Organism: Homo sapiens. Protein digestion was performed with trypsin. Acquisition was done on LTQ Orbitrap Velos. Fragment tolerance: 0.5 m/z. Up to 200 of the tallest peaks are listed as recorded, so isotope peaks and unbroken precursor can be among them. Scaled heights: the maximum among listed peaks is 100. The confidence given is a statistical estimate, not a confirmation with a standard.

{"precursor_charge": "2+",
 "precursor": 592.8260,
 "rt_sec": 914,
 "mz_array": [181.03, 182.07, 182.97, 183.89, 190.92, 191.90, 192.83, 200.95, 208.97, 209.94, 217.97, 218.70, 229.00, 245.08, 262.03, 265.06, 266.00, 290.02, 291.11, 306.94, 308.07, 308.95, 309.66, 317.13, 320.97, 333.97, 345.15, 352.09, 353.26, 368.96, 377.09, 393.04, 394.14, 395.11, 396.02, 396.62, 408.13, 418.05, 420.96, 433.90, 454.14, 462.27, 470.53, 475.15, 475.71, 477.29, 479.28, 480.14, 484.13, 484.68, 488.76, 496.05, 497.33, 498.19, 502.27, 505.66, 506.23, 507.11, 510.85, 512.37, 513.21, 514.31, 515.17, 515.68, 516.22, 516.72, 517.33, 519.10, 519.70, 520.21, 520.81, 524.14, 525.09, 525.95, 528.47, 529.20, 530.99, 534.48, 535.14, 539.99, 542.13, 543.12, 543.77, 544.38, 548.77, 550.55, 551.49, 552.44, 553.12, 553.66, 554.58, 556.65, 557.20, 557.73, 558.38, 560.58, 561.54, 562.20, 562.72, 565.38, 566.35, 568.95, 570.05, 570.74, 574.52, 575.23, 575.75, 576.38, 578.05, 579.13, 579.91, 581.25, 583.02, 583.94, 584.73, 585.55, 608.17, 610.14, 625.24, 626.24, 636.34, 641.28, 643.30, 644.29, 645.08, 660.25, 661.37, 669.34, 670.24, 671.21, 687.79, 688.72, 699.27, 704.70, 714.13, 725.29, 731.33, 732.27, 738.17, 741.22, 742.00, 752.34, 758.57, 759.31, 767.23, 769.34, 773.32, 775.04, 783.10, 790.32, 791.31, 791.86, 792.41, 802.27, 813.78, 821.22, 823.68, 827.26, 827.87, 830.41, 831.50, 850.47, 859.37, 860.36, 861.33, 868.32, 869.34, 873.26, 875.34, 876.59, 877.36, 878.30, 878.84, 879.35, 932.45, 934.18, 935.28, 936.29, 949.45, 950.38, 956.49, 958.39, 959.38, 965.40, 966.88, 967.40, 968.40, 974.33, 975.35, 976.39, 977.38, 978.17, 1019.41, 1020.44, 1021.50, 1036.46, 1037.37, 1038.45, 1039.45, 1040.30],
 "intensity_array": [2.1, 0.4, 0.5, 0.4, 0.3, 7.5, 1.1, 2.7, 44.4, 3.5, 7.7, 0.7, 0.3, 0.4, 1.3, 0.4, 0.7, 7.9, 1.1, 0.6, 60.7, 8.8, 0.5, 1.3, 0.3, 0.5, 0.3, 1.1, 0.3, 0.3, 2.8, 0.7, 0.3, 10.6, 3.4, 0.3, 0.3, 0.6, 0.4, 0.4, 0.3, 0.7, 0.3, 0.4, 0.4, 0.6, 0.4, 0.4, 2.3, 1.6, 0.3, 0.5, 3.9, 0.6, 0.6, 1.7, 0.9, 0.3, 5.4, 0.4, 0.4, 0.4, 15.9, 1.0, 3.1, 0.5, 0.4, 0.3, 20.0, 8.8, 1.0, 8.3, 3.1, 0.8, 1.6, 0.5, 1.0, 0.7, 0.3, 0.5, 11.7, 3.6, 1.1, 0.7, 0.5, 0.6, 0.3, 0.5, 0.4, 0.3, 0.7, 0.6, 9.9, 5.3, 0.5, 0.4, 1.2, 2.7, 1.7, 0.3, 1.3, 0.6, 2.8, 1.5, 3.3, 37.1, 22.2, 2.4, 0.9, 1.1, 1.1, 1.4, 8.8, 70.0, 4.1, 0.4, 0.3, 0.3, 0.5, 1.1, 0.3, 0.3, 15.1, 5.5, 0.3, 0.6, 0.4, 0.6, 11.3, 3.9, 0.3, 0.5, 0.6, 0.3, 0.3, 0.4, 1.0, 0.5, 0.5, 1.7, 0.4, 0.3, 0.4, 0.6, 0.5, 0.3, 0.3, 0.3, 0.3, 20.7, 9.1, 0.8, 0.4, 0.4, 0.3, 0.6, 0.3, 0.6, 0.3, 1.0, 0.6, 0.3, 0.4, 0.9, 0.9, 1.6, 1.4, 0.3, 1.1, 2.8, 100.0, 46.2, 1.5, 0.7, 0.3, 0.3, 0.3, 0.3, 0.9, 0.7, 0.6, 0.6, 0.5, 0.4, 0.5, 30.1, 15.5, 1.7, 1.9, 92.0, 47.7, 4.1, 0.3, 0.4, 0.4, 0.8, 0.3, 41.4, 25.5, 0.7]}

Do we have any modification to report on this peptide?
Modifications to report: none.

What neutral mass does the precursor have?
1183.637 Da. Working: subtract the proton mass 1.00728 from the m/z, then multiply by 2.

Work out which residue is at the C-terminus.
That is glutamine (Q).

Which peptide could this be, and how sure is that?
{"AHVSFKPTVAQ": "99%"}

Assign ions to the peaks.
a2 (181.03) | y2-NH3 (200.95) | b2 (208.97) | y2 (217.97) | b3-H2O (290.02) | b3 (308.07) | b4-H2O (377.09) | b4 (395.11) | b4 13C (396.02) | b9^2 (484.13) | y5 (515.17) | b10^2 (519.70) | b5-H2O (524.14) | b5-H2O 13C (525.09) | b5 (542.13) | b5 13C (543.12) | y10^2 (557.20) | p-H2O^2 (583.94) | y6 (643.30) | y6 13C (644.29) | b6 (670.24) | b6 13C (671.21) | y7 (790.32) | y7 13C (791.31) | y8 (877.36) | y8 13C (878.30) | b9 (967.40) | b9 13C (968.40) | y9 (976.39) | y9 13C (977.38) | b10 (1038.45) | b10 13C (1039.45)

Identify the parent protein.
Inter-alpha-trypsin inhibitor heavy chain H2 (ITIH2, P19823), residues 247 to 257.